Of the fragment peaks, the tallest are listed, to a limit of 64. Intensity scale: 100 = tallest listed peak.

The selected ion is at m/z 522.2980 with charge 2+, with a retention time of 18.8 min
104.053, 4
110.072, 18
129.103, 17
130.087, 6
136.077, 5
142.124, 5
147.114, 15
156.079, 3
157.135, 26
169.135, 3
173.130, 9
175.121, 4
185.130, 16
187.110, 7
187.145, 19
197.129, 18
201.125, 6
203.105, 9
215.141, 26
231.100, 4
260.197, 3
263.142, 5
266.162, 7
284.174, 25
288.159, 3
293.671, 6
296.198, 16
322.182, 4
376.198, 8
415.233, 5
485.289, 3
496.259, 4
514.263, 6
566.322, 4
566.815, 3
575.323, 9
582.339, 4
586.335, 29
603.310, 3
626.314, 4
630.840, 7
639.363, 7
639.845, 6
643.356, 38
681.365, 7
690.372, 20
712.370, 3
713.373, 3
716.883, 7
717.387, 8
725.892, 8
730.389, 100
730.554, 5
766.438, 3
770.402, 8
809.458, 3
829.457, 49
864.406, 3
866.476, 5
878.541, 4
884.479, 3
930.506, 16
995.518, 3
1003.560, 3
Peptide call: LTVSGPLGGSR (near certain)
Mods: none
Formula: C44H78N14O15
Calculated mass: 1042.5771 Da
Share of listed intensity explained: 53%
Protein: Pilus assembly protein PilM (C3Y92_17070, A0A4P6HS51)
Position in protein: 409-419
Stretches of unproven order: P6-L7, G8-S10
Assigned peaks: {"y8": 730.389, "y9": 829.457, "y7": 643.356, "y6": 586.335, "b2": 215.141, "a2": 187.145, "b2-H2O": 197.129, "b3-H2O": 296.198, "y10": 930.506, "int. TV-CO": 173.130, "y4": 376.198, "int. VS": 187.110, "int. TV": 201.125, "y6 2+": 293.671, "y9 2+": 415.233, "y1": 175.121, "y7 2+": 322.182, "int. TVS": 288.159}
Probable second peptide in the scan: QFMGPGGVPR, charge 2, m/z 523.27; its peaks: y5 485.289, y6 582.339, y7 639.363, y8 770.402

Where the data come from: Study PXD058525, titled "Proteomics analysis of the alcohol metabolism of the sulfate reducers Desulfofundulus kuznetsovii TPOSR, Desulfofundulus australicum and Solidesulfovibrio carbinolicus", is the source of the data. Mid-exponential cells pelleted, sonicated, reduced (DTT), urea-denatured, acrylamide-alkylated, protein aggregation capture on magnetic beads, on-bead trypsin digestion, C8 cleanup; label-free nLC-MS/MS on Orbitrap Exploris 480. The proteins were cleaved with trypsin. MS2 spectra: HCD, acquired on Orbitrap Exploris 480.